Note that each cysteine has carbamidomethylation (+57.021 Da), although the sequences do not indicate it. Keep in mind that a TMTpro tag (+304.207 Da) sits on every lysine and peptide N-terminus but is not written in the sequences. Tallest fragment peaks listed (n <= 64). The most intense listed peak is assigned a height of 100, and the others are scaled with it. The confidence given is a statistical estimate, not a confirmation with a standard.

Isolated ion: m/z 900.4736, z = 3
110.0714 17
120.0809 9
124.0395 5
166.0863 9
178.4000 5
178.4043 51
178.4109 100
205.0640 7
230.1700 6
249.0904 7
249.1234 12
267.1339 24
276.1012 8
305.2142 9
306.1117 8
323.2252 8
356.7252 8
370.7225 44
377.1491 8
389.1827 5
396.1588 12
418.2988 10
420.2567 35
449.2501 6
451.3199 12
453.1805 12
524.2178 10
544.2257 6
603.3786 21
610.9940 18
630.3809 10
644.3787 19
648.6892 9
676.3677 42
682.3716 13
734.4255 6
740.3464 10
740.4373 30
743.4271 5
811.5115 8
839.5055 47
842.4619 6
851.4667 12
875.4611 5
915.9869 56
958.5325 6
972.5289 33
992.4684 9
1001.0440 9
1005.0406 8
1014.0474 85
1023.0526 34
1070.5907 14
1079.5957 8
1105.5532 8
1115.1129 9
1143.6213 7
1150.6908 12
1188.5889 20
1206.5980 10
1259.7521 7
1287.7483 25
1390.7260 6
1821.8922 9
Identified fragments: 166.0863 [y1], 267.1339 [y2], 418.2988 [b1], 603.3786 [b3], 740.4373 [b4], 370.7225 [b4++], 839.5055 [b5], 420.2567 [b5++], 1150.6908 [b8], 1287.7483 [b9], 644.3787 [b9++], 743.4271 [b11++], 851.4667 [b13++], 915.9869 [b14++], 972.5289 [b15++], 1023.0526 [b16++], 1079.5957 [b17++], 1115.1129 [b18++], 1143.6213 [b19++], 249.1234 [y2-H2O], 396.1588 [y3-H2O], 453.1805 [y4-H2O], 524.2178 [y5-H2O], 734.4255 [b11-H2O++], 842.4619 [b13-H2O++], 1014.0474 [b16-H2O++], 1070.5907 [b17-H2O++], 811.5115 [a5], 1259.7521 [a9], 205.0640 [int. GM[Oxidation]], 249.0904 [int. M[Oxidation]T], 276.1012 [int. AGM[Oxidation]], 306.1117 [int. GM[Oxidation]T], 377.1491 [int. AGM[Oxidation]T], 389.1827 [int. IAGM[Oxidation]], 449.2501 [int. PTLH], 544.2257 [int. PTSEE], 110.0714 [imm H], 120.0809 [imm F], 305.2142 [whole tag]
Proposed peptides:
#1 LGQHVPTLHPTSEELTIAGM[Oxidation]TF (firm)
Elemental formula: C114[13C]7H192N28[15N]2O37S; Share of listed intensity explained: 65%; Bond coverage: 16 of 21; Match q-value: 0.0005; Cleavage: one end was not made by the enzyme

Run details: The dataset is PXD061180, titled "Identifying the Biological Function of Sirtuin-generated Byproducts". The sample material stems from Homo sapiens. Conditions of this sample: strain: HCT116; material: cell lysate; extract: soluble fraction after 48-58 °C heat gradient; multiplexed treatments: water control, O-acetyl-ADP-ribose, ADP-ribose, nicotinamide, NAD, AMP (1 mM each). The digest was prepared with trypsin. The fragmentation method was HCD, and the measurements were made on Orbitrap Fusion Lumos.